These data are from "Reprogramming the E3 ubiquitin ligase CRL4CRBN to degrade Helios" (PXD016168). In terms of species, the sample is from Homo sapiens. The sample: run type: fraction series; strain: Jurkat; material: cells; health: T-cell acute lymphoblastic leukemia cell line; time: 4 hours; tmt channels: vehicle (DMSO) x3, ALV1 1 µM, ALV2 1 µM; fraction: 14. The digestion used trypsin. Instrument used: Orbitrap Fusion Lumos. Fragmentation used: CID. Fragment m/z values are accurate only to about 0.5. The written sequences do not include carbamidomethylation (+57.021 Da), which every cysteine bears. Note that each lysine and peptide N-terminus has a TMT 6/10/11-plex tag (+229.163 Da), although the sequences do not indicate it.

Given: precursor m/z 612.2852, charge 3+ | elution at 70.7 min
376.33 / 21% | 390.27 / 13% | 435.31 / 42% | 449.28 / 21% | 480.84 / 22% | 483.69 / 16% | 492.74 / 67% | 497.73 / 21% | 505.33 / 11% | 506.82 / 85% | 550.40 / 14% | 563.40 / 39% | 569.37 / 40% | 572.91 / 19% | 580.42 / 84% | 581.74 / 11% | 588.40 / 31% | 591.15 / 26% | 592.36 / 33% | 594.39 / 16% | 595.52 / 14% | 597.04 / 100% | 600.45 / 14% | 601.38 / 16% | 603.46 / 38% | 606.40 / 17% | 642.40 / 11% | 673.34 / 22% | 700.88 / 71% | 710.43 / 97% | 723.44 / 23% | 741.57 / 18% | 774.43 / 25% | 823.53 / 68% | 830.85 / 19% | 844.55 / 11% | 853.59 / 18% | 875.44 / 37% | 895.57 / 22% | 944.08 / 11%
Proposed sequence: CPGESS(+27.99)HICDFIR
Confidence in the match: 45%
Alternative assignments: CPGES(+27.99)SHICDFIR, 45%
Localization is not certain.
Protein: Palmitoyl-protein thioesterase 1 (PPT1, P50897); Organism: Homo sapiens
Labelled peaks, taking the likeliest candidate: 435.31 is y3+ | 550.40 is y4+ | 710.43 is y5+ | 823.53 is y6+ | 480.84 is y7++ | 581.74 is y9++ | 723.44 is y12++ | 390.27 is b1+ | 673.34 is b4+ | 875.44 is b6+ | 506.82 is b7++ | 563.40 is b8++ | 700.88 is b10++ | 774.43 is b11++ | 830.85 is b12++ | 497.73 is b7-H2O++ | 606.40 is precursor-H2O+++